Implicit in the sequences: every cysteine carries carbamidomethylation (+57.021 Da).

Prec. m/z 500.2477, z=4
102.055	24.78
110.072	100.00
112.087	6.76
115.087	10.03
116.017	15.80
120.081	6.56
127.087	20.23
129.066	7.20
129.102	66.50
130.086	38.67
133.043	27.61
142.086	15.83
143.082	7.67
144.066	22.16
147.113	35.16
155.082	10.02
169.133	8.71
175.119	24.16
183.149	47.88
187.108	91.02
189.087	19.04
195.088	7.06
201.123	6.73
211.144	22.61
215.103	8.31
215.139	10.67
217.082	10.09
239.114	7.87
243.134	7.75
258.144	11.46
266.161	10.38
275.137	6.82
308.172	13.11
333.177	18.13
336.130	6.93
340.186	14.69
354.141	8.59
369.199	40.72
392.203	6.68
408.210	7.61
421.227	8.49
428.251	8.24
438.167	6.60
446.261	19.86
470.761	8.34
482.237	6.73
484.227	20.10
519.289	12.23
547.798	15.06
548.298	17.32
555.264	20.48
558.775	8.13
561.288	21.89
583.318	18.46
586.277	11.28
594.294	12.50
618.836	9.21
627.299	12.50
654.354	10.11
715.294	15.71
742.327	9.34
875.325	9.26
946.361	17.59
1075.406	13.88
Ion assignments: y1 147.113, y3 333.177, y4 446.261, y5 561.288, y9++ 558.775, y10++ 594.294, b2 217.082, b3 354.141, b4 482.237, y1-H2O 129.102, y1-NH3 130.086, y2-H2O 258.144, y4-H2O 428.251, b3-H2O 336.130, a2 189.087, Imm-E 102.055, Imm-H 110.072, Imm-R-NH3 112.087, Imm-F 120.081
Likeliest peptide: DTHKSEIAHRFN[Deamidated]DLGEK
Posterior probability: 95%
Elemental formula: C85H132N26O30; Calculated monoisotopic mass: 1996.9603 Da; Cleavages seen: 9 of 16; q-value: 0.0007; From protein: Albumin (ALB, P35747); Residues: 25-41; Protein's organism: Equus caballus; Precursor neutral mass: 1996.962 Da; Residues the ladder does not order: D1-T2, S5-I7, H9-N12, G15-E16

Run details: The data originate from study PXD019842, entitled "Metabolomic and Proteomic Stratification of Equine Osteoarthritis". In terms of species, the sample is from Equus caballus. Recorded for this sample: material: synovial fluid; extract: native (no depletion). Peptides were produced with trypsin as the protease. Instrument used: Q Exactive.